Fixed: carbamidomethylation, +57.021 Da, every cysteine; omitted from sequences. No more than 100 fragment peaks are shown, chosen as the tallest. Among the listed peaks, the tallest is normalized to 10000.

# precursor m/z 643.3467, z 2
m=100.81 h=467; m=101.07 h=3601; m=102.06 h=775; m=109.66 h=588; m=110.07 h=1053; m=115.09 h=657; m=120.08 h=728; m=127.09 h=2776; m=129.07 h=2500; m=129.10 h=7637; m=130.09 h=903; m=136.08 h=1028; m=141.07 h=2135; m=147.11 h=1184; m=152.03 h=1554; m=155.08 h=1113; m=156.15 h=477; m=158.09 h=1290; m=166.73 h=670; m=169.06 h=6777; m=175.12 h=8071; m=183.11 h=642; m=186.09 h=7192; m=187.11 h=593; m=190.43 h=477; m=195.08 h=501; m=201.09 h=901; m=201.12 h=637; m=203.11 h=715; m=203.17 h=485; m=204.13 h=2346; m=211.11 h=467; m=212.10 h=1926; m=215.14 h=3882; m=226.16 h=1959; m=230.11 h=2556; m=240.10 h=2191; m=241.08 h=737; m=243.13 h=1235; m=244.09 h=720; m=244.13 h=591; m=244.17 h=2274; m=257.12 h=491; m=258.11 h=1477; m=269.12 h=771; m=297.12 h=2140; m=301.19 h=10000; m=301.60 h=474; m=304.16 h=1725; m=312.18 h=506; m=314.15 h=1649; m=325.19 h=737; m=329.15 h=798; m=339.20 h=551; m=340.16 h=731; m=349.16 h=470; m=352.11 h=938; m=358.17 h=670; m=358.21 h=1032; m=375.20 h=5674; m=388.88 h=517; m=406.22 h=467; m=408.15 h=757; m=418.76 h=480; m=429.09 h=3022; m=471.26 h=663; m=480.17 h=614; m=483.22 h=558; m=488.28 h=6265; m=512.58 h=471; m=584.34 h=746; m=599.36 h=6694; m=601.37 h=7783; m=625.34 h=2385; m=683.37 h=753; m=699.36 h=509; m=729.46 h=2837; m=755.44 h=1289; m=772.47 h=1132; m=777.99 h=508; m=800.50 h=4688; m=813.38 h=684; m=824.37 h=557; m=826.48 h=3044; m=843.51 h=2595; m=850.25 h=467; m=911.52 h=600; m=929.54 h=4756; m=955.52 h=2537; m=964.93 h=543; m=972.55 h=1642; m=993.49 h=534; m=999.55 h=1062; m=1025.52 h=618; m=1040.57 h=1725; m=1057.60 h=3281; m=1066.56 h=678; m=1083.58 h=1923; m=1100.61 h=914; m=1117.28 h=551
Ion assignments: y1 = 175.12; y2 = 304.16; y3 = 375.20; y4 = 488.28; y5 = 601.37; y5++ = 301.19; y6 = 772.47; y7 = 843.51; y8 = 972.55; y9 = 1100.61; b2 = 186.09; b3 = 314.15; y3-NH3 = 358.17; y4-NH3 = 471.26; y5-NH3 = 584.34; y6-NH3 = 755.44; y7-NH3 = 826.48; y8-NH3 = 955.52; y9-NH3 = 1083.58; b2-NH3 = 169.06; b3-NH3 = 297.12; a2 = 158.09; int(EA) = 201.09; int(QE-CO) = 230.11; int(QE-H2O) = 240.10; int(QQ) = 257.12; int(QE) = 258.11; int(QEA) = 329.15; imm(Q) = 101.07; imm(E) = 102.06
Assignment: GQQEAK(carb)LLAER
Certainty: very strong, 98%
Chemical formula: C53H92N18O19; Precursor error: +0.2 ppm; Share of listed intensity explained: 49%; Bond coverage: 9 of 10; Taxon: Homo sapiens; Neutral mass: 1284.679 Da

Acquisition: The sample was prepared from Homo sapiens. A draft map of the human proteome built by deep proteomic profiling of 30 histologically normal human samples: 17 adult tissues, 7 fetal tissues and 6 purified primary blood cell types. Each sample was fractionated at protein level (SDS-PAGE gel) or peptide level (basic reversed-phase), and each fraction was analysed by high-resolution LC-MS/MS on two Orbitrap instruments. Enzyme used for proteolysis: trypsin. Precursor fragmentation: HCD.